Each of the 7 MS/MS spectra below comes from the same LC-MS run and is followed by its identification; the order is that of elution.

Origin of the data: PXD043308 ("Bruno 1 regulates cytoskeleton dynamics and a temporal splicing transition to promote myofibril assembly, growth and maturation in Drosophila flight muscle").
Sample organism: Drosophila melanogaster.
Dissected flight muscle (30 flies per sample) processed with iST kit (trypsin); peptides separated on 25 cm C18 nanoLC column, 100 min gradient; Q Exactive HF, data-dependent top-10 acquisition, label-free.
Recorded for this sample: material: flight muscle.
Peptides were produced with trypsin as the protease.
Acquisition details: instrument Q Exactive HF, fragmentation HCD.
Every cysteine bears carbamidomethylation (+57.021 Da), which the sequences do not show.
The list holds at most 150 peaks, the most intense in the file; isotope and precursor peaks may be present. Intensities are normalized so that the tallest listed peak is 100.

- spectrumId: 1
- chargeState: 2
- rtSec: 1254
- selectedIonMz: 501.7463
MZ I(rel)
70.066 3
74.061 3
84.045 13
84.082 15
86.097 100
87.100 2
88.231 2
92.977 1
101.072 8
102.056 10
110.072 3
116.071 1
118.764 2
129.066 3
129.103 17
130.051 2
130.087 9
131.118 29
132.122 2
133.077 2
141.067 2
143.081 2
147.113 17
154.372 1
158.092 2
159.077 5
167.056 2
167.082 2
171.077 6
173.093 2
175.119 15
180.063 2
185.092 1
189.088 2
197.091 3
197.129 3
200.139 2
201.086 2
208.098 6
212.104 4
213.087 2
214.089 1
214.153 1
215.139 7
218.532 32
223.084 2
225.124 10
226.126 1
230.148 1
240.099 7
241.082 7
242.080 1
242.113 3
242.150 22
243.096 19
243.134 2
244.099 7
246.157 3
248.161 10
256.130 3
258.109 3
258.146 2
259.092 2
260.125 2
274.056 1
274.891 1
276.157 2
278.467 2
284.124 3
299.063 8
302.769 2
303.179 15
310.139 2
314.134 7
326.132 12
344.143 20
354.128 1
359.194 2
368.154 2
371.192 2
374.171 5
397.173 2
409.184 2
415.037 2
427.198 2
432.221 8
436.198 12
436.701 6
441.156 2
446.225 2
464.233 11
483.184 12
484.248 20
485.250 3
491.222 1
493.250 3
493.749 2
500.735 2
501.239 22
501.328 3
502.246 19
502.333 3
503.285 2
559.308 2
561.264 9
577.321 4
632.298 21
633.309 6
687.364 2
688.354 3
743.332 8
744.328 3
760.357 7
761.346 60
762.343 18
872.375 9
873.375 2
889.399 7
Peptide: LQEAEEQR, probability 99%
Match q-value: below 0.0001 | Species: Drosophila melanogaster
Matched peaks:
* 84.045 = immonium E-H2O
* 86.097 = immonium L/I
* 87.100 = immonium L/I 13C
* 101.072 = immonium Q
* 102.056 = immonium E
* 158.092 = y1-NH3
* 173.093 = int(EA-CO)
* 175.119 = y1
* 201.086 = int(EA)
* 214.153 = a2
* 225.124 = b2-NH3
* 226.126 = b2-NH3 13C
* 240.099 = int(QE-H2O)
* 241.082 = int(EE-H2O)
* 242.150 = b2
* 258.109 = int(QE)
* 259.092 = int(EE)
* 303.179 = y2
* 371.192 = b3
* 432.221 = y3
* 436.198 = y7-H2O++
* 436.701 = y7-H2O++ 13C
* 561.264 = y4
* 632.298 = y5
* 743.332 = y6-H2O
* 761.346 = y6
* 762.343 = y6 13C
* 872.375 = y7-NH3
* 873.375 = y7-NH3 13C
* 889.399 = y7

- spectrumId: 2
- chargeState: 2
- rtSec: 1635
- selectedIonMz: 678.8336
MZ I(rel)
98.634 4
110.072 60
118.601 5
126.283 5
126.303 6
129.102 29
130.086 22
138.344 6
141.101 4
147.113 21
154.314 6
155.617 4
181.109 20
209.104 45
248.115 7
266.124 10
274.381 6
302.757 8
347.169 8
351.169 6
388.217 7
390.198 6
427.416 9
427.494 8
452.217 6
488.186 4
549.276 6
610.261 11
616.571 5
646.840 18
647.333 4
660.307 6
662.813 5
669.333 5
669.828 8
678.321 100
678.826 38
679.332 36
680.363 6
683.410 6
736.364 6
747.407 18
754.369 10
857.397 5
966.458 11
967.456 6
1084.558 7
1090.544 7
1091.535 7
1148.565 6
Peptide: HAGGATDPVVTM[Oxidation]GK, probability 90%
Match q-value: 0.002
Matched peaks:
* 110.072 = immonium H
* 129.102 = y1-H2O
* 130.086 = y1-NH3
* 147.113 = y1
* 181.109 = a2
* 209.104 = b2
* 248.115 = b3-H2O
* 266.124 = b3
* 351.169 = y3
* 388.217 = y4-CH4SO
* 452.217 = y4
* 610.261 = b7
* 669.828 = parent-H2O++
* 683.410 = y7-CH4SO
* 747.407 = y7
* 1084.558 = y12-CH4SO
* 1148.565 = y12

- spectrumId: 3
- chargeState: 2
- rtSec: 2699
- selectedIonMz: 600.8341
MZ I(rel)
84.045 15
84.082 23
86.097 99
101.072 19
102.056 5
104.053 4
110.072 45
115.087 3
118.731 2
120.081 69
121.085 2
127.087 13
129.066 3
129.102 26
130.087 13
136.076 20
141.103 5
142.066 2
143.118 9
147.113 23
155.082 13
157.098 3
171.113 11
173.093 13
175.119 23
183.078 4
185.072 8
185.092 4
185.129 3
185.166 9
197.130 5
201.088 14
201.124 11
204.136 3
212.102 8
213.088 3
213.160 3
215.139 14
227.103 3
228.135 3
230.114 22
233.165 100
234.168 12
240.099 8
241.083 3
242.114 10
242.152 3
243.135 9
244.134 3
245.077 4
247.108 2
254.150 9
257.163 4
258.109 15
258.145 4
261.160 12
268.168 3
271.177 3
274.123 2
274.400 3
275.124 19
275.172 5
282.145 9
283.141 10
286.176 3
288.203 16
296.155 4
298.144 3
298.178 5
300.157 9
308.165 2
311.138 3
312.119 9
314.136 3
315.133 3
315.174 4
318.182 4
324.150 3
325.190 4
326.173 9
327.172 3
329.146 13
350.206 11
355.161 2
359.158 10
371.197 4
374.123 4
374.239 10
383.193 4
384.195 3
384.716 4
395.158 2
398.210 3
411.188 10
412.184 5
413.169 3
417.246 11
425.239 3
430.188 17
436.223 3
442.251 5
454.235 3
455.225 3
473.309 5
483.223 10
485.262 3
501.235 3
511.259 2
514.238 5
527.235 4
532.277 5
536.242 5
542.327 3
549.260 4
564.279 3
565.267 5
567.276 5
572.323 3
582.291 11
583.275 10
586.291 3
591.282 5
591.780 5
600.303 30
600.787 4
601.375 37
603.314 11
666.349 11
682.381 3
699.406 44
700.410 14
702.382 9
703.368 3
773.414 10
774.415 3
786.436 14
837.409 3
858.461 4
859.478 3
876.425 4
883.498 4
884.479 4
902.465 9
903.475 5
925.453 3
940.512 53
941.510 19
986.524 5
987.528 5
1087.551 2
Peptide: FIGPSPEVVQK, probability 99%
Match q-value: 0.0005 | Species: Drosophila melanogaster
Matched peaks:
* 84.045 = immonium E-H2O
* 84.082 = immonium K-NH3
* 86.097 = immonium L/I
* 101.072 = immonium Q
* 102.056 = immonium E
* 120.081 = immonium F
* 121.085 = immonium F 13C
* 129.102 = y1-H2O
* 130.087 = y1-NH3
* 147.113 = y1
* 233.165 = a2
* 234.168 = a2 13C
* 242.114 = int(GPS)
* 257.163 = y2-H2O
* 258.145 = y2-NH3
* 261.160 = b2
* 268.168 = int(IGP)
* 275.172 = y2
* 282.145 = int(PSP)
* 314.136 = int(SPE)
* 318.182 = b3
* 326.173 = int(PEV)
* 350.206 = y6++
* 374.239 = y3
* 384.716 = y7-H2O++
* 411.188 = int(PSPE)
* 425.239 = int(PEVV)
* 442.251 = y8++
* 473.309 = y4
* 682.381 = y6-NH3
* 699.406 = y6
* 700.410 = y6 13C
* 786.436 = y7
* 883.498 = y8
* 940.512 = y9
* 941.510 = y9 13C

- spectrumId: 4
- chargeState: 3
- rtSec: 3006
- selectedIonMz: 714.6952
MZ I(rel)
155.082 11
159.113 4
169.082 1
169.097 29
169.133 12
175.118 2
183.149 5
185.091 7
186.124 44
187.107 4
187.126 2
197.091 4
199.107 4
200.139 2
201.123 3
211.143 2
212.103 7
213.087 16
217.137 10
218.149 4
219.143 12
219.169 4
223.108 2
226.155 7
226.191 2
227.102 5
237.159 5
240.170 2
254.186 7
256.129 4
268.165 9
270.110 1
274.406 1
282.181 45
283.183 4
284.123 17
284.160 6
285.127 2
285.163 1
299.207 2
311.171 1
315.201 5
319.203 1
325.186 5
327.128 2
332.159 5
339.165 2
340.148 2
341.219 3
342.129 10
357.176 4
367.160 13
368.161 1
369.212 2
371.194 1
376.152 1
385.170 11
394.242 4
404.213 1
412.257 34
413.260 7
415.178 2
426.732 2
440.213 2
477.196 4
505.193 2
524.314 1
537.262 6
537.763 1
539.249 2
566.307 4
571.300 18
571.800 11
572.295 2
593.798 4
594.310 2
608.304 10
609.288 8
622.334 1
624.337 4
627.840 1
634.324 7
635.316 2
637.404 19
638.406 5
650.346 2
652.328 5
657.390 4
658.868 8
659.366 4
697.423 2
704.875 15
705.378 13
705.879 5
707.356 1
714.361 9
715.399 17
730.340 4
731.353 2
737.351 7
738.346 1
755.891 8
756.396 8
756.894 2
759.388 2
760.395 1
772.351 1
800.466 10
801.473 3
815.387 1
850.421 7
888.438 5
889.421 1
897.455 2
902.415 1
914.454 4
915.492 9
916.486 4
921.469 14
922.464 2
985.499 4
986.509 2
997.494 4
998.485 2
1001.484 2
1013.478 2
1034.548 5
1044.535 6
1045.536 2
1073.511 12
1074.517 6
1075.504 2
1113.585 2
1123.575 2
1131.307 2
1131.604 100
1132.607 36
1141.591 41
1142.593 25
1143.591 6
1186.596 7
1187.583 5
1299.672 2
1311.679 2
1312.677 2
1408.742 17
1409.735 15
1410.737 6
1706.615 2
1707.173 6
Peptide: VSYPDATPGLPEDYPKPPAK, probability 99%
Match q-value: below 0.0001
Matched peaks:
* 159.113 = a2
* 169.097 = b2-H2O
* 187.107 = b2
* 200.139 = y2-H2O
* 201.123 = y2-NH3
* 218.149 = y2
* 256.129 = int(TPG)
* 268.165 = int(PGL)
* 284.123 = int(PDA)
* 285.127 = int(PDA) 13C
* 315.201 = y3
* 319.203 = y6++
* 332.159 = b3-H2O
* 342.129 = int(PED)
* 369.212 = int(TPGL)
* 376.152 = int(YPD)
* 385.170 = int(PDAT)
* 394.242 = y4-H2O
* 412.257 = y4
* 413.260 = y4 13C
* 505.193 = int(PEDY)
* 539.249 = int(PDATPG)
* 571.300 = y10++
* 571.800 = y10++ 13C
* 609.288 = int(PGLPED)
* 627.840 = y11++
* 637.404 = y6
* 638.406 = y6 13C
* 704.875 = y13++
* 705.378 = y13++ 13C
* 705.879 = y13++ 13C2
* 730.340 = int(PEDYPK)
* 800.466 = y7
* 801.473 = y7 13C
* 888.438 = y17-NH3++
* 914.454 = b17++
* 915.492 = y8
* 998.485 = b19++
* 1001.484 = b10
* 1013.478 = y19-NH3++
* 1044.535 = y9
* 1045.536 = y9 13C
* 1123.575 = y10-H2O
* 1141.591 = y10
* 1142.593 = y10 13C
* 1143.591 = y10 13C2
* 1311.679 = y12
* 1312.677 = y12 13C
* 1408.742 = y13
* 1409.735 = y13 13C
* 1410.737 = y13 13C2

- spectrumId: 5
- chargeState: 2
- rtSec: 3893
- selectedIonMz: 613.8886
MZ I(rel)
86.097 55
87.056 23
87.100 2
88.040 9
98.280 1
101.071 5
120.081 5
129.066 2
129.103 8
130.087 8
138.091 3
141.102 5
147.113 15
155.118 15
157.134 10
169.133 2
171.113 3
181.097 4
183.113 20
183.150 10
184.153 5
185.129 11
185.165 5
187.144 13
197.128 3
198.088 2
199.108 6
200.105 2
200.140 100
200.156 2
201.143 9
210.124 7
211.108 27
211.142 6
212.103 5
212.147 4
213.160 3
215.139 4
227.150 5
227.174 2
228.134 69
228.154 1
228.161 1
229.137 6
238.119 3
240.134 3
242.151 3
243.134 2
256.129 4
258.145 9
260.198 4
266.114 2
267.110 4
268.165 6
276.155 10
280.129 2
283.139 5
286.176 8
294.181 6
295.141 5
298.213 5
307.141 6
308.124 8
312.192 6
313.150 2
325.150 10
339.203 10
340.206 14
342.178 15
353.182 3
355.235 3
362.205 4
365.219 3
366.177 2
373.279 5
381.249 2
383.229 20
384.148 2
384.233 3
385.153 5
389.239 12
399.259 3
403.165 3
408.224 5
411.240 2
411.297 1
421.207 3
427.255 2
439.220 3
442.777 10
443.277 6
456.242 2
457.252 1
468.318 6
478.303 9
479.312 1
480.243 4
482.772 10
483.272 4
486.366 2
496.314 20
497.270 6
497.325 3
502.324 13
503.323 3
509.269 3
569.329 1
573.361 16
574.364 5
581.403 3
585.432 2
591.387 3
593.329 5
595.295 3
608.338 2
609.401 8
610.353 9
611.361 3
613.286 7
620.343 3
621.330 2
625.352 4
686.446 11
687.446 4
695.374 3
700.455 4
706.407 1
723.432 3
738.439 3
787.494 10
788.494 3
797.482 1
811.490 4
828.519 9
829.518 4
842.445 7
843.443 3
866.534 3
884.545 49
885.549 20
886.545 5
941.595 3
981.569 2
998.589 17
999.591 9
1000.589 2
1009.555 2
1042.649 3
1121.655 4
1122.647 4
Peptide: LATIQDVILLK, probability 99%
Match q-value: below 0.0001 | Species: Drosophila melanogaster
Matched peaks:
* 86.097 = immonium L/I
* 87.100 = immonium L/I 13C
* 88.040 = immonium D
* 101.071 = immonium Q
* 129.103 = y1-H2O
* 130.087 = y1-NH3
* 147.113 = y1
* 157.134 = a2
* 185.129 = b2
* 260.198 = y2
* 268.165 = b3-H2O
* 286.176 = b3
* 373.279 = y3
* 381.249 = b4-H2O
* 399.259 = b4
* 486.366 = y4
* 585.432 = y5
* 700.455 = y6
* 811.490 = y7-NH3
* 828.519 = y7
* 829.518 = y7 13C
* 941.595 = y8
* 1042.649 = y9

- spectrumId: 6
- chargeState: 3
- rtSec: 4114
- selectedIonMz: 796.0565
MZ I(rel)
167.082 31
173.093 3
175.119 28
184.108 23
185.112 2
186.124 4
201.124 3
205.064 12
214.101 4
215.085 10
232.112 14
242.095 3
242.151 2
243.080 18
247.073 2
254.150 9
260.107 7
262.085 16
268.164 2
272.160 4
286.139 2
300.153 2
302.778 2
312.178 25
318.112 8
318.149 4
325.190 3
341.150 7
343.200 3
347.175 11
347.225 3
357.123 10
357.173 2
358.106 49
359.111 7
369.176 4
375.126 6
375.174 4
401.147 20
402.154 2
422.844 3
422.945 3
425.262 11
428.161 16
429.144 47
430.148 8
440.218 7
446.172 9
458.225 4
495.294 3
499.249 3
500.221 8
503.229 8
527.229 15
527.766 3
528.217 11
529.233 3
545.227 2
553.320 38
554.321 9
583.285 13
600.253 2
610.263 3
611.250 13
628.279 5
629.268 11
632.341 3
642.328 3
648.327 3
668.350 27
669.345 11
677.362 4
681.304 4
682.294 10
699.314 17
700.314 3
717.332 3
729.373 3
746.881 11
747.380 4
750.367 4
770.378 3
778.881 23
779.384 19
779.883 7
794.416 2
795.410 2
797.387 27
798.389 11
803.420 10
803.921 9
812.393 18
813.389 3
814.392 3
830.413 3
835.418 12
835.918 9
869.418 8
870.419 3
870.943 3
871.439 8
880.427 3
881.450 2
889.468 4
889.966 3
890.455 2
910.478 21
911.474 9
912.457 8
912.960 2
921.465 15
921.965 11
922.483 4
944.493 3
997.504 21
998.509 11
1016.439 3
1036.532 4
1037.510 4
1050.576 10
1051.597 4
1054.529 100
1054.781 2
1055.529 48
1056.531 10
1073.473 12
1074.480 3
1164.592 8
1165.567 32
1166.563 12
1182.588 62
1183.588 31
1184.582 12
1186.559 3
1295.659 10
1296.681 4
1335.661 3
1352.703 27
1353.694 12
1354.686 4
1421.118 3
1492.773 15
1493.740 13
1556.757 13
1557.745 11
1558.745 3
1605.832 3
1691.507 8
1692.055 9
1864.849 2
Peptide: QMDAVTAIGM[Oxidation]GLQGSLEDQLHR, probability 99%
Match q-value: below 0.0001 | Species: Drosophila melanogaster
Matched peaks:
* 173.093 = int(TA)
* 175.119 = y1
* 201.124 = int(VT)
* 205.064 = int(GM[Oxidation])
* 232.112 = a2
* 242.095 = b2-H2O
* 242.151 = int(LQ)
* 243.080 = b2-NH3
* 247.073 = int(MD)
* 254.150 = int(AVT-H2O)
* 260.107 = b2
* 262.085 = int(GM[Oxidation]G)
* 272.160 = int(AVT)
* 286.139 = int(DAV)
* 312.178 = y2
* 318.112 = int(MDA)
* 318.149 = int(IGM[Oxidation])
* 343.200 = int(AVTA)
* 357.123 = b3-H2O
* 358.106 = b3-NH3
* 359.111 = b3-NH3 13C
* 375.126 = b3
* 425.262 = y3
* 428.161 = b4-H2O
* 429.144 = b4-NH3
* 430.148 = b4-NH3 13C
* 446.172 = b4
* 499.249 = y8++
* 527.229 = b5-H2O
* 527.766 = y9++
* 528.217 = b5-NH3
* 553.320 = y4
* 554.321 = y4 13C
* 583.285 = y10-NH3++
* 628.279 = b6-H2O
* 629.268 = b6-NH3
* 648.327 = y11++
* 668.350 = y5
* 699.314 = b7-H2O
* 700.314 = b7-H2O 13C
* 717.332 = b7
* 746.881 = y14-CH4SO++
* 747.380 = y14-CH4SO++ 13C
* 750.367 = y13++
* 770.378 = y14-NH3++
* 778.881 = y14++
* 779.384 = y14++ 13C
* 779.883 = y14++ 13C2
* 803.420 = y15-CH4SO++
* 803.921 = y15-CH4SO++ 13C
* 812.393 = b8-H2O
* 830.413 = b8
* 835.418 = y15++
* 835.918 = y15++ 13C
* 869.418 = b9-H2O
* 870.419 = b9-H2O 13C
* 870.943 = y16++
* 889.468 = y17-CH4SO++
* 889.966 = y17-CH4SO++ 13C
* 910.478 = y7
* 911.474 = y7 13C
* 912.457 = y17-H2O++
* 912.960 = y17-H2O++ 13C
* 921.465 = y17++
* 921.965 = y17++ 13C
* 997.504 = y8
* 998.509 = y8 13C
* 1016.439 = b10-H2O
* 1036.532 = y9-H2O
* 1037.510 = y9-NH3
* 1054.529 = y9
* 1055.529 = y9 13C
* 1056.531 = y9 13C2
* 1073.473 = b11-H2O
* 1074.480 = b11-H2O 13C
* 1164.592 = y10-H2O
* 1165.567 = y10-NH3
* 1166.563 = y10-NH3 13C
* 1182.588 = y10
* 1183.588 = y10 13C
* 1184.582 = y10 13C2
* 1186.559 = b12-H2O
* 1295.659 = y11
* 1335.661 = y12-NH3
* 1352.703 = y12
* 1556.757 = y14
* 1605.832 = y15-CH4SO

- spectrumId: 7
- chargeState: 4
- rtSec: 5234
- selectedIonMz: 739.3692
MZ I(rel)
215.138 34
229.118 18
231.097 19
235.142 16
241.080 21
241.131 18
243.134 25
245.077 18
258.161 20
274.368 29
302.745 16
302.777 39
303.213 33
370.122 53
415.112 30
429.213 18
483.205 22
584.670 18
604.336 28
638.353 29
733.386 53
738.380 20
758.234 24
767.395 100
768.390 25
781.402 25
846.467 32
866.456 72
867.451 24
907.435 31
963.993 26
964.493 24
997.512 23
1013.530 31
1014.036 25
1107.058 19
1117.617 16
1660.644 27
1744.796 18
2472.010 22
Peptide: EEEILEWVIDLHESTADVIESVDRK, probability 90%
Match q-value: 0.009 | Species: Drosophila melanogaster
Matched peaks:
* 231.097 = a2
* 241.080 = b2-H2O
* 303.213 = y2
* 370.122 = b3-H2O
* 429.213 = int(LEW)
* 483.205 = b4-H2O
* 604.336 = y5
* 733.386 = y6
* 846.467 = y7
* 907.435 = y16++
* 963.993 = y17++
* 964.493 = y17++ 13C
* 1013.530 = y18++
* 1014.036 = y18++ 13C